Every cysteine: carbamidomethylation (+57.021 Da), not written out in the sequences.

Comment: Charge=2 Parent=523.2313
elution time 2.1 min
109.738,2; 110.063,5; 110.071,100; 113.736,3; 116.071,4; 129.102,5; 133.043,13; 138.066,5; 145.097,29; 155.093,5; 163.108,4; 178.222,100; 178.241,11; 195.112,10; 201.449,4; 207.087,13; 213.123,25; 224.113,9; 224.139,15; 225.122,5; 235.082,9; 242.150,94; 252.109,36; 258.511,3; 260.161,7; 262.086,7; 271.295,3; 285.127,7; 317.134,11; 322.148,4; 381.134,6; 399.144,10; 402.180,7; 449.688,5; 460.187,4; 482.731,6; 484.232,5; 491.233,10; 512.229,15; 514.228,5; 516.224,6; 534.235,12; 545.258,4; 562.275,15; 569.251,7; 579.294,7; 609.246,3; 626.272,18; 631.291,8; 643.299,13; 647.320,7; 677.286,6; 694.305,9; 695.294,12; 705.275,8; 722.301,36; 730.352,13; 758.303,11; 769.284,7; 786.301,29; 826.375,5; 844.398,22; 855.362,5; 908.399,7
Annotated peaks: y2 = 260.161, y5 = 534.235, y6 = 647.320, y8 = 908.399, b2 = 252.109, b3 = 399.144, b4 = 512.229, b5 = 569.251, b5++ = 285.127, b6 = 626.272, b7 = 786.301, y1-H2O = 129.102, y2-H2O = 242.150, y3-H2O = 402.180, y4-NH3 = 460.187, y7-CH4SO = 730.352, y8-CH4SO = 844.398, b2-NH3 = 235.082, b3-H2O = 381.134, b6-CH4SO = 562.275, b6-NH3 = 609.246, b7-CH4SO = 722.301, b7-NH3 = 769.284, a2 = 224.113, a4 = 484.232, a7 = 758.303, precursor-CH4SO++ = 491.233, precursor-H2O++ = 514.228, Imm-H = 110.071, Imm-C(cam) = 133.043
Likeliest peptide: HNM(ox)LGGCP(ox)K
Estimated probability: 0.70
Other contenders: none of these (0.30)
Measured neutral mass: 1044.448 Da

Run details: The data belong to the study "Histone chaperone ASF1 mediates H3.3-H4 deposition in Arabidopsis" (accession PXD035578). This one is from Arabidopsis thaliana. Digest: trypsin. For these spectra the fragmentation method was HCD.